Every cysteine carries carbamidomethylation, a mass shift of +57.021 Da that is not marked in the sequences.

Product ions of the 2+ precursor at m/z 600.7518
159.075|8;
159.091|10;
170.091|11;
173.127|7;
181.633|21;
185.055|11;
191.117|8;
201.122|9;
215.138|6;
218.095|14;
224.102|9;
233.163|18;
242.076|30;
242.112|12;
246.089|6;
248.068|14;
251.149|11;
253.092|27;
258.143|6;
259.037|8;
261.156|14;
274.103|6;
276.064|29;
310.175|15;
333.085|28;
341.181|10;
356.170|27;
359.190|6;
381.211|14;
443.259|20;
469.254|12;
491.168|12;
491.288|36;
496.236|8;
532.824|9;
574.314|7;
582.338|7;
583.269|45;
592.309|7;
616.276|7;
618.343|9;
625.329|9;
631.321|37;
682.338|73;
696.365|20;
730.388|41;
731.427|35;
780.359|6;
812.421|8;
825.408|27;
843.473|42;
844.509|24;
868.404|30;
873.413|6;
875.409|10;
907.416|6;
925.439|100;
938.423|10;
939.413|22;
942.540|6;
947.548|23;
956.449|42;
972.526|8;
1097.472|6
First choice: DCGWVSDAYK (confident)
Elemental formula: C52H73N13O18S
Error: -2.2 ppm
Matched intensity: 29%
Bond coverage: 7 of 9
Taxon: Saccharomyces cerevisiae
Precursor neutral mass: 1199.489 Da
Order not fixed by the main ion series: D1-C2, Y9-K10
Annotated peaks:
310.175,y2 +YK
381.211,y3 +A
496.236,y4 +D
583.269,y5 +S
682.338,y6 +V
925.439,y8 +GW
276.064,b2 +DC
333.085,b3 +G
248.068,a2
274.103,SDA internal
159.091,imm. W

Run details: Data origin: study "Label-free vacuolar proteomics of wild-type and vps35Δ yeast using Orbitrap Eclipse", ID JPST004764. Origin (species): Saccharomyces cerevisiae. Experimental condition: strain: BY4741; material: isolated vacuoles; genotype: vps35 deletion; time: stationary phase. Proteins were cut into peptides with trypsin. MS/MS on Orbitrap Eclipse, fragmentation by HCD.